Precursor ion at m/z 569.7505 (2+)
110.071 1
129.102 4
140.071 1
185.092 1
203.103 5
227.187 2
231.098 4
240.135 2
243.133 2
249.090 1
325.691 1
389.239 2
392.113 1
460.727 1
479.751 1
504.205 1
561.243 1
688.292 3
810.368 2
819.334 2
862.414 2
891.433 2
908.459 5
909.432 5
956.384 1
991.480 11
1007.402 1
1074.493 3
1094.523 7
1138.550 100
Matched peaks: y3 (389.239), y7 (862.414), b3 (392.113), b8 (1007.402), b8^2 (504.205), y2-H2O (243.133), a2 (249.090), prec-NH3^2 (561.243)
Peptide: M[Oxidation]EDETQKEL
Reliability: highly likely, 90%
Modified residues: oxidation on M1; Share of listed intensity explained: 7%

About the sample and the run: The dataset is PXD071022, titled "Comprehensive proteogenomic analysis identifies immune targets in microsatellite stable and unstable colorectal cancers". organism=Homo sapiens. Sample details: material: primary tumor tissue (sigmoid colon); clinical group: colon adenocarcinoma; extract: HLA class I peptides (W6/32 immunoprecipitation). Which protease was used? None; the peptides were measured undigested. The instrument used was Orbitrap Ascend.